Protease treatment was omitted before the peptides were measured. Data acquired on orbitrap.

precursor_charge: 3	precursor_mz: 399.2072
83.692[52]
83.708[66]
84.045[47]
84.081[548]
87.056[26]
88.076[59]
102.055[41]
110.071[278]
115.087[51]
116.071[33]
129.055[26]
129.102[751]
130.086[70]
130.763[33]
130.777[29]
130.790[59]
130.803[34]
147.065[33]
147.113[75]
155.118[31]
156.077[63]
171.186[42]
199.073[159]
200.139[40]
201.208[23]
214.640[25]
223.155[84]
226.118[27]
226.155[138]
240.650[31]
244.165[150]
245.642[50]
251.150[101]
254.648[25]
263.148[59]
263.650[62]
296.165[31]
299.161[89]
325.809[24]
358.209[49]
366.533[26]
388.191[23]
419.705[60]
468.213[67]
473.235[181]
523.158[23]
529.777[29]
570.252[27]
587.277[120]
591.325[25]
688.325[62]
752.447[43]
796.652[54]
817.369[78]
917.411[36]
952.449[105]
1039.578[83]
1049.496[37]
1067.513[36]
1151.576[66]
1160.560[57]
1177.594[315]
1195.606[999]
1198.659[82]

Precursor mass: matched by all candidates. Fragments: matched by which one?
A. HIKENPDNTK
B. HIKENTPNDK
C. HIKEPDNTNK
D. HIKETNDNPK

D
Totals of matched b and y ions: 8 for A, 8 for B, 8 for C and 13 for D.

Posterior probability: 99%
Interpreted peaks:
1195.61: parent
129.10: y_1-H2O
84.08: immonium K-NH3
110.07: immonium H
473.24: y_4
244.17: y_2
226.16: y_2-H2O
587.28: y_5
952.45: b_8
251.15: b_2
223.16: a_2
817.37: y_7
147.11: y_1
130.09: y_1-NH3
468.21: b_8-NH3(2+)
688.33: y_6
419.71: b_7(2+)
245.64: b_4-H2O(2+)
358.21: y_3
84.05: immonium E-H2O
102.06: immonium E
1049.50: b_9
296.17: b_5-H2O(2+)
529.78: y_9(2+)
570.25: y_5-NH3
87.06: immonium N
254.65: b_4(2+)
591.33: b_5-H2O